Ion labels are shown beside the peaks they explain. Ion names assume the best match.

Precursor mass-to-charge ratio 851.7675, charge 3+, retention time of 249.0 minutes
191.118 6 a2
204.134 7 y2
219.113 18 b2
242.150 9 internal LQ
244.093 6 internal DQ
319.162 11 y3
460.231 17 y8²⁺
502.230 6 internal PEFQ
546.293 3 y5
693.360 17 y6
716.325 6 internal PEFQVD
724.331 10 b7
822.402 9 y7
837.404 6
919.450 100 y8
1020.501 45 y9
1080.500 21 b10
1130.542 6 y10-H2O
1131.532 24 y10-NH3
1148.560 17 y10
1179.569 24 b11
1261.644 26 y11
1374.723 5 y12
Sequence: FAFSEAALDQVILQTPEFQVDGK
Confidence: 99%
Elemental formula: C117H177N27O37; Precursor error: +0.3 ppm; Matched intensity: 99%; Protein's organism: Pseudomonas putida; Precursor neutral mass: 2552.281 Da

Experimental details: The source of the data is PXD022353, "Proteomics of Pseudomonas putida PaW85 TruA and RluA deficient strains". Sample: Pseudomonas putida KT2440. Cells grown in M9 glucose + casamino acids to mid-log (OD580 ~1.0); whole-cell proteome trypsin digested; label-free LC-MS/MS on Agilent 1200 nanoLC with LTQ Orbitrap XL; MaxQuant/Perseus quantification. Digestion enzyme: trypsin. The peptides were measured on LTQ Orbitrap XL.